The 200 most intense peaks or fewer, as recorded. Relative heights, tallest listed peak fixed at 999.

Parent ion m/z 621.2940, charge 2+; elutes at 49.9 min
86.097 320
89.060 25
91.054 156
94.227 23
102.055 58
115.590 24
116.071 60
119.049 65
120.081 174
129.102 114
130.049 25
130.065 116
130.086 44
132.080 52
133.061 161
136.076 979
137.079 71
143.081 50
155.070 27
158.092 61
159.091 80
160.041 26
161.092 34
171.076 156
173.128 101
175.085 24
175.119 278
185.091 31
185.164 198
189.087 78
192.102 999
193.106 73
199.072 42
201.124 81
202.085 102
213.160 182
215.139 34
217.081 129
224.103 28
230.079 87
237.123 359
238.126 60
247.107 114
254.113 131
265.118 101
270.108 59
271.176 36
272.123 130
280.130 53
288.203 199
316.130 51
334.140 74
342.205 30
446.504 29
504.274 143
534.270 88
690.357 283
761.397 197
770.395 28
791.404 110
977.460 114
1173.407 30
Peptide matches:
* YTSEAWSELR - confident
Mods: none | Molecular formula: C55H80N14O19 | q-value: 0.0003 | Protein: Ribonucleoside-diphosphate reductase (BG04_1875, A0A0B6AI11) | Taxon: Priestia megaterium
Fragment ions: 86.097 = Imm-L/I; 102.055 = Imm-E; 136.076 = Imm-Y; 137.079 = Imm-Y M+1; 158.092 = y1-17; 159.091 = Imm-W; 161.092 = internal TS-28; 171.076 = internal TS-18; 175.119 = y1; 189.087 = internal TS; 199.072 = internal SE-18; 217.081 = internal SE; 237.123 = a2; 238.126 = a2 M+1; 247.107 = b2-18; 265.118 = b2; 271.176 = y2-17; 288.203 = y2; 334.140 = b3-18; 504.274 = y4; 690.357 = y5; 761.397 = y6; 977.460 = y8

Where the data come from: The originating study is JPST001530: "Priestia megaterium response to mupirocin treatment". The biological source of the sample is Priestia megaterium NBRC 15308 = ATCC 14581. The peptides come from proteins digested with trypsin. The instrument was Q Exactive.